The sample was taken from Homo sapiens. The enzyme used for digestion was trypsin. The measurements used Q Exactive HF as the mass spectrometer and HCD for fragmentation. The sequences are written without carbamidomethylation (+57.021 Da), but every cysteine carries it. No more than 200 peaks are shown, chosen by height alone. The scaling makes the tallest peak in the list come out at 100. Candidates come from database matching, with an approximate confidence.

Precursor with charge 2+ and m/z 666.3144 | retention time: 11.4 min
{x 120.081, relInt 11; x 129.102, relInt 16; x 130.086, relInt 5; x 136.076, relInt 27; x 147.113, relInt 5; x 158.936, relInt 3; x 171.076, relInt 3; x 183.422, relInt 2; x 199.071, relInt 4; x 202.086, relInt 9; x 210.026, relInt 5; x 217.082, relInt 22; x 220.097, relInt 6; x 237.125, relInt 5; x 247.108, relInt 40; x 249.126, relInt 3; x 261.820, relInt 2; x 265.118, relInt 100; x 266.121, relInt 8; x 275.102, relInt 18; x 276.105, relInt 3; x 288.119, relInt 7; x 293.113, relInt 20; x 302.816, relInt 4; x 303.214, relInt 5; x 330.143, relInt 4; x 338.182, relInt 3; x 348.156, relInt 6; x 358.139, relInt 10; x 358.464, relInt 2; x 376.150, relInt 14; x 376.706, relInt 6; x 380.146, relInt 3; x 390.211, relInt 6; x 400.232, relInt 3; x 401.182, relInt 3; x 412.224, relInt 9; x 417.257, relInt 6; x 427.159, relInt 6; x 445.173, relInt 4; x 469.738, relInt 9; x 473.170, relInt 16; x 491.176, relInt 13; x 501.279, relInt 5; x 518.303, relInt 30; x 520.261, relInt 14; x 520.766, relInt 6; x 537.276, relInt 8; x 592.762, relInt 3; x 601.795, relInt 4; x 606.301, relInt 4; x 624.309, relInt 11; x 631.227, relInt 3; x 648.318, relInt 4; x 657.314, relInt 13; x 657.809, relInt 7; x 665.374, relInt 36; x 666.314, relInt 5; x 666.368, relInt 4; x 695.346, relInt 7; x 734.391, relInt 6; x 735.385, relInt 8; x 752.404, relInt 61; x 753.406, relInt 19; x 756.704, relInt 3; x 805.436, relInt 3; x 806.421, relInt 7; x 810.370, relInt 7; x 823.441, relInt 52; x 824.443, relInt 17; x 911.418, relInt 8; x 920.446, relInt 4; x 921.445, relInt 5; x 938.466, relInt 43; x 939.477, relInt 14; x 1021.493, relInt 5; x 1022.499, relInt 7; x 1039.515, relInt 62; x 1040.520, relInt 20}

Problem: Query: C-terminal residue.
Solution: That is lysine (K).

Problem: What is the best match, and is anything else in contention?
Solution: EYTDASFTNRK
Reliability: firm
Could also be: none

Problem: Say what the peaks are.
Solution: immonium F at 120.081; y1-H2O at 129.102; y1-NH3 at 130.086; immonium Y at 136.076; y1 at 147.113; int TD-H2O at 199.071; int TD at 217.082; a2 at 265.118; a2 iso1 at 266.121; b2-H2O at 275.102; b2-H2O iso1 at 276.105; int TDA at 288.119; b2 at 293.113; y2 at 303.214; b3-H2O at 376.150; y6 2+ at 376.706; int YTD at 380.146; y3-NH3 at 400.232; y7 2+ at 412.224; y3 at 417.257; y8 2+ at 469.738; b4-H2O at 491.176; y4-NH3 at 501.279; y4 at 518.303; y9 2+ at 520.261; y9 2+ iso1 at 520.766; y10 2+ at 601.795; prec-H2O 2+ at 657.314; prec 2+ at 666.314; y6-H2O at 734.391; y6-NH3 at 735.385; y6 at 752.404; y6 iso1 at 753.406; y7-H2O at 805.436; y7-NH3 at 806.421; y7 at 823.441; y7 iso1 at 824.443; y8-NH3 at 921.445; y8 at 938.466; y8 iso1 at 939.477; y9 at 1039.515; y9 iso1 at 1040.520

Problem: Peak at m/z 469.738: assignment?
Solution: The peak at m/z 469.738 belongs to y8 2+, i.e. the last 8 residues (DASFTNRK), charge 2+.

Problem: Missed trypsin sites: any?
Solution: The count is 1, after R10.

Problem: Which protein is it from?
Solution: Ceruloplasmin (CP, P00450), residues 427 to 437.

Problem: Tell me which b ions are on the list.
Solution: b2.